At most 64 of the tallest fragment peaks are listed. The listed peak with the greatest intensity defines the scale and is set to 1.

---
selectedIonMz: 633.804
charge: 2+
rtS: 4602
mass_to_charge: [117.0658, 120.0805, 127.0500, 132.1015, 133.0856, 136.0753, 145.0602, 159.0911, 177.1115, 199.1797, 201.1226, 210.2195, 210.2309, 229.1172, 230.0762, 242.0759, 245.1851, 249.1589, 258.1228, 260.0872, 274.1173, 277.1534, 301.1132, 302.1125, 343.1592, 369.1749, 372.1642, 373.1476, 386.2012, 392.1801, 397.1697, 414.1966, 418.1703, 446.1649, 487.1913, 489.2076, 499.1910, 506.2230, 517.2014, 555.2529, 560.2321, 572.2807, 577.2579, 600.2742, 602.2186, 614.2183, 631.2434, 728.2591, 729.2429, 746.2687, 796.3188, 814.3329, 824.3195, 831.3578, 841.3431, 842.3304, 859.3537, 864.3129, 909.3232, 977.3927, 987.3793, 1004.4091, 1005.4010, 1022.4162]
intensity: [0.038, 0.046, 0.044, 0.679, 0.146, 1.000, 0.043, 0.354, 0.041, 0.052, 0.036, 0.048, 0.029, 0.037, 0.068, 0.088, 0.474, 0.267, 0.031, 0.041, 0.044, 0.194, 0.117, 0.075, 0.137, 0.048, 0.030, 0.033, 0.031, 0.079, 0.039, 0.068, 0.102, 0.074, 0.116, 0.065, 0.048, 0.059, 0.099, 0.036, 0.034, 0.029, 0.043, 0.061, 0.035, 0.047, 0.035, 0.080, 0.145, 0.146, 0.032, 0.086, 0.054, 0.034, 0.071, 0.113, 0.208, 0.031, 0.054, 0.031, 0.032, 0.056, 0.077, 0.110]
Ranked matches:
1. GSDWANDIYLI | 0.99
PTMs: none
Molecular formula: C58H83N13O19
Matched intensity: 83%
Bonds covered: 9 of 10
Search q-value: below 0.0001
Protein: Uncharacterized protein LOC116302554 (LOC116302554, A0A6P8IME2)
Residues: 635-645
Measured neutral mass: 1265.593 Da
Order not fixed by the main ion series: G1-S2
Assigned peaks: 117.0658 [a2]; 127.0500 [b2-H2O]; 132.1015 [y1]; 136.0753 [Y immonium]; 145.0602 [b2]; 159.0911 [W immonium]; 201.1226 [DI-CO internal]; 229.1172 [DI internal]; 230.0762 [ND internal]; 242.0759 [b3-H2O]; 245.1851 [y2]; 249.1589 [IY-CO internal]; 258.1228 [WA internal]; 260.0872 [b3]; 274.1173 [DW-CO internal]; 277.1534 [IY internal]; 301.1132 [AND internal]; 302.1125 [DW internal]; 343.1592 [NDI internal]; 372.1642 [WAN internal]; 373.1476 [DWA internal]; 392.1801 [DIY internal]; 414.1966 [ANDI internal]; 418.1703 [a4]; 446.1649 [b4]; 487.1913 [DWAN internal]; 489.2076 [a5]; 499.1910 [b5-H2O]; 506.2230 [NDIY internal]; 517.2014 [b5]; 614.2183 [b6-NH3]; 631.2434 [b6]; 728.2591 [b7-H2O]; 729.2429 [b7-NH3]; 746.2687 [b7]; 831.3578 [a8]; 841.3431 [b8-H2O]; 842.3304 [b8-NH3]; 859.3537 [b8]; 1004.4091 [b9-H2O]; 1022.4162 [b9]

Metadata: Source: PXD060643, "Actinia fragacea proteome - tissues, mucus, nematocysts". Organism of origin: Actinia fragacea. The proteins had been digested by trypsin. Run on Q Exactive HF.